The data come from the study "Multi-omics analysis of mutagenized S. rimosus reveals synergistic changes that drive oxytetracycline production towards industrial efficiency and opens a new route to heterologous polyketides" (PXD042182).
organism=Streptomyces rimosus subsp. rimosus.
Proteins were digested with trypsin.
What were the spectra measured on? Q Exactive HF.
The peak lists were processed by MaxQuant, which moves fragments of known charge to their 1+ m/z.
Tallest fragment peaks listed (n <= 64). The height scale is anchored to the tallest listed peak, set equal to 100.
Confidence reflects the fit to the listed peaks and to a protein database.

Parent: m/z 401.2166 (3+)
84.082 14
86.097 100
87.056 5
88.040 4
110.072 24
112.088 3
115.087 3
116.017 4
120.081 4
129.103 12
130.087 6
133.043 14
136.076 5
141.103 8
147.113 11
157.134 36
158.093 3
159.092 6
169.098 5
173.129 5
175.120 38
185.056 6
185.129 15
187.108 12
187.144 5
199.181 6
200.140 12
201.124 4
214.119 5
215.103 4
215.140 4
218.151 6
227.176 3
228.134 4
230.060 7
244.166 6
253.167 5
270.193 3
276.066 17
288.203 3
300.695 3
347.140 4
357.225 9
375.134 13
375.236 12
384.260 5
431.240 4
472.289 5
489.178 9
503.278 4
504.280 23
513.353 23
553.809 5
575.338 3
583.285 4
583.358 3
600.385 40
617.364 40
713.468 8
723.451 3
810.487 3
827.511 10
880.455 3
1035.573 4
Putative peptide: C(+57.02)DVNLSLRPK (99%)
Mods: carbamidomethylation on C1
Calculated monoisotopic mass: 1200.6285 Da
Precursor error: -0.4 ppm
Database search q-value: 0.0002
From protein: Aspartyl/glutamyl-tRNA(Asn/Gln) amidotransferase subunit B (gatB, A0ABY3YYM5)
Neutral mass: 1200.628 Da
Stretches of unproven order: C1-D2, L7-R8
Identified fragments: y1 at 147.113, y2 at 244.166, y4 at 513.353, y5 at 600.385, y5^2 at 300.695, y6 at 713.468, y7 at 827.511, b2 at 276.066, b3 at 375.134, b4 at 489.178, y1-H2O at 129.103, y1-NH3 at 130.087, y5-NH3 at 583.358, y7-NH3 at 810.487, a1 at 133.043, a3 at 347.140, internal SLR at 357.225, imm. K-NH3 at 84.082, imm. L/I at 86.097, imm. N at 87.056, imm. D at 88.040, imm. R-NH3 at 112.088